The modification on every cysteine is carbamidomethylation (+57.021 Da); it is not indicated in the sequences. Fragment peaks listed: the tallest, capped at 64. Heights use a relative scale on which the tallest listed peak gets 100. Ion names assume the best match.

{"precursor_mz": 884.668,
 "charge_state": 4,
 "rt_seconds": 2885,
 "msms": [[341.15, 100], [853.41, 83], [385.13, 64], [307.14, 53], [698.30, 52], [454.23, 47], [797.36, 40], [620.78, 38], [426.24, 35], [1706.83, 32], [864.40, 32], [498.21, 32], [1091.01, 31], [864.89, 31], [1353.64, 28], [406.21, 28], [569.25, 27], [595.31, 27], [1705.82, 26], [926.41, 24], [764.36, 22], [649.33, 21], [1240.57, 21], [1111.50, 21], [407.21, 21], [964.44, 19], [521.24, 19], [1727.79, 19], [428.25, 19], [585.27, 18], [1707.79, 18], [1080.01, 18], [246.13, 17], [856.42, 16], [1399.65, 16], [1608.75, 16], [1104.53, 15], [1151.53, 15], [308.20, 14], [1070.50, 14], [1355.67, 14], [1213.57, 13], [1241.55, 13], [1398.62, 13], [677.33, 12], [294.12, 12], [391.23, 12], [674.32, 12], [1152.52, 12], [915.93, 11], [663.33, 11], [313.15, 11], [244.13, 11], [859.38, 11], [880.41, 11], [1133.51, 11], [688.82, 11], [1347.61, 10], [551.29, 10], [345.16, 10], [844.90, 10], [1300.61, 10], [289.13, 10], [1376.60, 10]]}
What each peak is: 307.14 y2 +CK | 406.21 y3 +V | 521.24 y4 +D | 649.33 y5 +K | 764.36 y6 +D | 964.44 y8 +AE | 1111.50 y9 +F | 1398.62 y12 +TAD | 1608.75 y14 +PL | 1705.82 y15 +P | 853.41 y15^2 | 1241.55 y22^2 | 1104.53 y29^3 | 385.13 b3 +SHC | 498.21 b4 +I | 569.25 b5 +A | 698.30 b6 +E | 797.36 b7 +V | 926.41 b8 +E | 585.27 b10^2 +KD | 1240.57 b11 +A | 620.78 b11^2 | 1353.64 b12 +I | 677.33 b12^2 | 859.38 b15^2 +PE[Cation:Al]N | 915.93 b16^2 +L | 289.13 y2-H2O | 844.90 y15-NH3^2 | 880.41 parent-NH3^4 | 244.13 int. KD | 308.20 int. LPP | 345.16 int. CIA | 428.25 int. KDAI | 1706.83 y15 isotope
Putative peptide: SHCIAEVEKDAIPENLPPLTADFAEDKDVCK + an aluminium ion in place of three protons (+23.958 Da) (site open) (90%)
From protein: Albumin (ALB, P02769)
Organism: Bos taurus

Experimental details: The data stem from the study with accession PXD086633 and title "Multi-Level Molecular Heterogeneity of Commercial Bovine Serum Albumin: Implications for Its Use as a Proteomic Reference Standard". The sample was obtained from Bos taurus. Sample conditions: material: commercial serum albumin preparation; commercial source: Merck-Sigma; extract: reduced, carbamidomethylated, trypsin digest. Peptides were produced with trypsin as the protease. Precursors were fragmented using HCD; instrument: Q Exactive.